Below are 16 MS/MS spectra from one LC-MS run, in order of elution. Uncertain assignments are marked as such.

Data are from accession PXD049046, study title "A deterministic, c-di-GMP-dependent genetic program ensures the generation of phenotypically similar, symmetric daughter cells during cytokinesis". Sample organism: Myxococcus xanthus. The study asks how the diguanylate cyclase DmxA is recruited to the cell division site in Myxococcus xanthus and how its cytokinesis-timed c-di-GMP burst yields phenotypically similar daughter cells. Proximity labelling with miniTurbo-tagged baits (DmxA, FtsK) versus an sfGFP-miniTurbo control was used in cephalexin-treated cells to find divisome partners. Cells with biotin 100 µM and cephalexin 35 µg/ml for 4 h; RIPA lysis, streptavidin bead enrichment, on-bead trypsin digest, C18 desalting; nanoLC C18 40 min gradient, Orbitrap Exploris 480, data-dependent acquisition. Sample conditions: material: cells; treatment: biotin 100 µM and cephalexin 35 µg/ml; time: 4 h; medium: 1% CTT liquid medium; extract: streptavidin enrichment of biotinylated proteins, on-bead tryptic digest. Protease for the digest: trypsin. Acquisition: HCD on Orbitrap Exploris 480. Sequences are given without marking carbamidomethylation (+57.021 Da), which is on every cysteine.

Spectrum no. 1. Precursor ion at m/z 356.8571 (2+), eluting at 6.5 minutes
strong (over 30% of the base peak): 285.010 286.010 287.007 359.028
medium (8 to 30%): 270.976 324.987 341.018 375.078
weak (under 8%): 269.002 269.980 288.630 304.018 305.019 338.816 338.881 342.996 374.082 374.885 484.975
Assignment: unidentified

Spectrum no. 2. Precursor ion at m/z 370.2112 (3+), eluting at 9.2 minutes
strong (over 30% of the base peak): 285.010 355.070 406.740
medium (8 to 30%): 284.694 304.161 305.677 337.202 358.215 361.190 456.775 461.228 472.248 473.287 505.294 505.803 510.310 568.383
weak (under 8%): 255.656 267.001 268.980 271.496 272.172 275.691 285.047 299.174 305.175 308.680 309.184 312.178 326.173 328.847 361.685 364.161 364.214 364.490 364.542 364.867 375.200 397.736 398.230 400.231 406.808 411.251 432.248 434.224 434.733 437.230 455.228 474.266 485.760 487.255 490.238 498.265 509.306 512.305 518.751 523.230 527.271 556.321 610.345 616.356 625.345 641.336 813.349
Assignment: not identified

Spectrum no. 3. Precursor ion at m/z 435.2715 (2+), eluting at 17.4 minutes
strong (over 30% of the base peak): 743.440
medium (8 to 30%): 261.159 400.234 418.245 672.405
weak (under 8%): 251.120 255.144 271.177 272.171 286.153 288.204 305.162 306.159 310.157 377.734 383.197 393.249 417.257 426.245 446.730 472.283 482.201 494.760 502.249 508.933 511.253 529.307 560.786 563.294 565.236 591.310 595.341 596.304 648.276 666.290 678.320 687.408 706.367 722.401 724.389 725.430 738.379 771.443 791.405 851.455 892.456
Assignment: unknown

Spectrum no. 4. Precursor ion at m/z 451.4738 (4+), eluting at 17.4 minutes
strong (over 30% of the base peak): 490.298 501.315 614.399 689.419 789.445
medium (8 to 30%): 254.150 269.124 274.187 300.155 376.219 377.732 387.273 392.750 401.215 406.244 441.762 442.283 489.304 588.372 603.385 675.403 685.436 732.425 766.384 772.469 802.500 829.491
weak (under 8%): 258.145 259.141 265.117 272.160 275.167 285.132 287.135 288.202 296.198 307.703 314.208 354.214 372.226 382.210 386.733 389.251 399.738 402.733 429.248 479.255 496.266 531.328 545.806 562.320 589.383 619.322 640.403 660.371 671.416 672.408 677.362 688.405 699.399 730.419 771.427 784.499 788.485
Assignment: VADMKDWPAEEERVK
Estimated confidence: 0.60
Runners-up: another sequence or form, 0.40
Fragment ions: {"479.255": "y8^2", "531.328": "y4", "258.145": "a3", "660.371": "y5"}
Probable co-eluting peptide: AGSALNLVR, 2+, precursor 450.77. Ions: y2 274.187, b4 287.135, y3 387.273, y4 501.315, y5 614.399, y6 685.436, y7 772.469, y8 829.491

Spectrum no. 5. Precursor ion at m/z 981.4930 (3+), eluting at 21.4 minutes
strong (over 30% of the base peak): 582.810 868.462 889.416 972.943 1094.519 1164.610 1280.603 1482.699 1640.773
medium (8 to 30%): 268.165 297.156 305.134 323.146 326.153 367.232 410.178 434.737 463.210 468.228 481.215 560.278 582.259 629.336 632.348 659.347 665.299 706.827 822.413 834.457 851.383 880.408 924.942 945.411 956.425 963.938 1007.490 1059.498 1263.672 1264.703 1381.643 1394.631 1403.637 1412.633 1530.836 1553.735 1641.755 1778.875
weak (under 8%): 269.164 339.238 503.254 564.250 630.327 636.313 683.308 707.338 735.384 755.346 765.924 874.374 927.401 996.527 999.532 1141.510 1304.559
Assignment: no peptide assigned
Seems to contain ions of: NAHSATTWSGQYVGGAEAR, 2+, precursor 981.95. Ions: b3 323.146, b4 410.178, b5 481.215, y5 503.254, y6 560.278, b6 582.259, y7 659.347, b7 683.308, y8 822.413, b9 956.425, y10 1007.490, y11 1094.519, y12 1280.603, b12 1304.559, y13 1381.643, b13 1403.637, y14 1482.699, y15 1553.735, y16 1640.773

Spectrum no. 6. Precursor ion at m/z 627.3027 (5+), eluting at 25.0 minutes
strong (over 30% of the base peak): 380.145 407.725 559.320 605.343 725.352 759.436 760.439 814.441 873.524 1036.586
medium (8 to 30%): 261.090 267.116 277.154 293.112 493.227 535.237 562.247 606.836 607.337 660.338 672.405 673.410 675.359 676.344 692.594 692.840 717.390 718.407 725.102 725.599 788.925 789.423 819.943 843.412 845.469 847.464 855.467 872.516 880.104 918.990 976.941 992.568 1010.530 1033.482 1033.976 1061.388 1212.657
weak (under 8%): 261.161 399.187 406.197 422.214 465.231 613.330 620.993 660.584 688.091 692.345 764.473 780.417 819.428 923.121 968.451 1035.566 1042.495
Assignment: no peptide assigned
Seems to contain ions of: SEYISIPSLSR, 2+, precursor 626.33. Ions: b3 380.145, b4 493.227, y5 559.320, y6 672.405, y7 759.436, y8 872.516

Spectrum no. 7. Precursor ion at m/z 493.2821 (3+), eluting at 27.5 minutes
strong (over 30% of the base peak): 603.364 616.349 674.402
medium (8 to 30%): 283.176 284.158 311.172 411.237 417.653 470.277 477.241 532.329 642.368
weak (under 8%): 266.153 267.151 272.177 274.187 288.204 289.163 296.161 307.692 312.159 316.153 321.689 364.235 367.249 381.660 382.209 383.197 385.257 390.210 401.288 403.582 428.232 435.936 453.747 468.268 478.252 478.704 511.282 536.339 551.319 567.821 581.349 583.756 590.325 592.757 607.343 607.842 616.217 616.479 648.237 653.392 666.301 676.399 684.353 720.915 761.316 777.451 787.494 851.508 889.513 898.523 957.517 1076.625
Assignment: FVPLRQFISGTGR
Estimated confidence: 0.85
Runners-up: another sequence or form, 0.15
Fragment ions: {"616.349": "y11^2", "477.241": "y5", "411.237": "y11^3", "642.368": "int PLRQF", "567.821": "y10^2", "607.842": "y11-NH3^2", "390.210": "y4", "590.325": "y6", "607.343": "y11-H2O^2", "511.282": "y9^2"}

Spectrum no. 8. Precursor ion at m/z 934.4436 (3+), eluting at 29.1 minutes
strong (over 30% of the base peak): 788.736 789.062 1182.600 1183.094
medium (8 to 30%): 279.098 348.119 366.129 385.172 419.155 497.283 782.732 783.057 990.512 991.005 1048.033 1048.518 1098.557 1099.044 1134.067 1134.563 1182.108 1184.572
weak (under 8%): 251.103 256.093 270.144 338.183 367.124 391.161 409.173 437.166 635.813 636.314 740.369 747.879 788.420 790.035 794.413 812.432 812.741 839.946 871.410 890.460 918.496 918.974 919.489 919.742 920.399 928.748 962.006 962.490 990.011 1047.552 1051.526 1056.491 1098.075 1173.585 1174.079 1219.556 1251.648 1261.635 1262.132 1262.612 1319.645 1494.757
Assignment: no peptide assigned
Seems to contain ions of: VIQTDNLEASQAVLVYGQMNEPPGAR, 3+, precursor 934.13. Ions: y5 497.283, y7 740.369, y8 871.410, y10 1056.491, y11 1219.556

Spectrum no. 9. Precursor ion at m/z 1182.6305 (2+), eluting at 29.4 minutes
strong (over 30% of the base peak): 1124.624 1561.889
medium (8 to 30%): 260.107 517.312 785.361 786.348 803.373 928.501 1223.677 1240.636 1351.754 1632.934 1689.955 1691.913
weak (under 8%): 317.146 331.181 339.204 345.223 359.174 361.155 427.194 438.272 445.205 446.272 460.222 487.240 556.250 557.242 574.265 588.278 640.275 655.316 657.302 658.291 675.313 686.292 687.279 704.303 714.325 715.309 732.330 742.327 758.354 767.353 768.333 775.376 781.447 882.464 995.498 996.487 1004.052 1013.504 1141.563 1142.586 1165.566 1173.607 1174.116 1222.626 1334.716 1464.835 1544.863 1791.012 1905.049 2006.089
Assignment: no confident match

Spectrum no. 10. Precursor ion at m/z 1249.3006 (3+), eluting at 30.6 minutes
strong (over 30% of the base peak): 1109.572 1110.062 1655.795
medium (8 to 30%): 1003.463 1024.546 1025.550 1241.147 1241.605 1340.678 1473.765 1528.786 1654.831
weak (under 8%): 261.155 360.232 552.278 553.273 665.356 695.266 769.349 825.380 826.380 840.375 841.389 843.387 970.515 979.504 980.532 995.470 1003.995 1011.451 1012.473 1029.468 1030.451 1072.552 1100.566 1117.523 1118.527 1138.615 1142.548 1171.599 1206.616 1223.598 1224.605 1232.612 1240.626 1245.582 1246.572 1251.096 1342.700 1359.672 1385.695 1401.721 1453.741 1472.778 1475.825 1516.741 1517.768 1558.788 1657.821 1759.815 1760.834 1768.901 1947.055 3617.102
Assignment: no peptide assigned

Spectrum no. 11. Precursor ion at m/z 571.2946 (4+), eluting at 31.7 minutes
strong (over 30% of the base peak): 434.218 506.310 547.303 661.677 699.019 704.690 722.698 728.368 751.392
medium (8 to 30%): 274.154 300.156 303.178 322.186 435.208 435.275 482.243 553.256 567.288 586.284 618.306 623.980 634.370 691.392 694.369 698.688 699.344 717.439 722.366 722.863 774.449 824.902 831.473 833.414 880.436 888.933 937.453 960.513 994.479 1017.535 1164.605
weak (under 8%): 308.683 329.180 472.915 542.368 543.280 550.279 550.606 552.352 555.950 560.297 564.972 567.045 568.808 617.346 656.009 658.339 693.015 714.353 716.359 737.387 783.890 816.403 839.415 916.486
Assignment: no peptide assigned
Seems to contain ions of: KLGTGLFGGEGFIMQR, 3+, precursor 570.97. Ions: y2 303.178, y3 434.218, y4 547.303, y5 694.369, y6 751.392, b8 774.449, b9 831.473, y7 880.436, y8 937.453, b10 960.513, y9 994.479, b11 1017.535, b12 1164.605

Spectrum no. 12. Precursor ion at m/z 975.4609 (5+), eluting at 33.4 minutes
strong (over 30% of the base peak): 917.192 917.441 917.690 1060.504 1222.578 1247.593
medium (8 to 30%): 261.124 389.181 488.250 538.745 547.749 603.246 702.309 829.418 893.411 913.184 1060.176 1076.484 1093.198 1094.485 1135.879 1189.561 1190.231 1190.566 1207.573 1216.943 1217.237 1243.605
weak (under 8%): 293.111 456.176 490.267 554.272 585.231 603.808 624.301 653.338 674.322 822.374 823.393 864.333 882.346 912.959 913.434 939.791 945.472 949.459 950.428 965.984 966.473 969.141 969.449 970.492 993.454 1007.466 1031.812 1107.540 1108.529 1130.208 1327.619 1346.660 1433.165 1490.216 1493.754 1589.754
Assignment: no reliable match

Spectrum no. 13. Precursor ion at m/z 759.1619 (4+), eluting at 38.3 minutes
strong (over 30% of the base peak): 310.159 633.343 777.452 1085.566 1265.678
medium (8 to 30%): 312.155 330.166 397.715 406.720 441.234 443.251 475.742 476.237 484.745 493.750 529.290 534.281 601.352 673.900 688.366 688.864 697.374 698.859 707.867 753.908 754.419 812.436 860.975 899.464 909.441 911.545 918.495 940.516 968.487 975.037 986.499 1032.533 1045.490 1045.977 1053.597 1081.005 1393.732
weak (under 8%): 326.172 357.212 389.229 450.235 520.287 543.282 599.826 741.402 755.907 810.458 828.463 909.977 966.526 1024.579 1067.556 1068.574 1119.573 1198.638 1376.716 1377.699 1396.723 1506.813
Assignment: no confident match

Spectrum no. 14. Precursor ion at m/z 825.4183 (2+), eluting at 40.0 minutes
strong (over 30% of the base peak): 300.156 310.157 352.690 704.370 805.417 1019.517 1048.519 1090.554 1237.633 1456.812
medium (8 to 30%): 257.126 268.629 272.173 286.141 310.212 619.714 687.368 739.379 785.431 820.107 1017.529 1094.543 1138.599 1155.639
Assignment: no peptide assigned

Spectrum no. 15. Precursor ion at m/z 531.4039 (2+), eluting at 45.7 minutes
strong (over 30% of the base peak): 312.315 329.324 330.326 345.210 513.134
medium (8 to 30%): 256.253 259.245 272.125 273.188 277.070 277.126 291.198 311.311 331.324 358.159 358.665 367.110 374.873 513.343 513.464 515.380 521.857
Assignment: no peptide assigned

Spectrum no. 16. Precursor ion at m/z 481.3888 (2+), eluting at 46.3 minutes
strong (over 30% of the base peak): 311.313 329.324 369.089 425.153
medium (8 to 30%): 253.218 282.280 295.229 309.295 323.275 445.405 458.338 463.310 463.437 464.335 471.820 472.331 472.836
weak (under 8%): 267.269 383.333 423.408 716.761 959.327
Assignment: no peptide assigned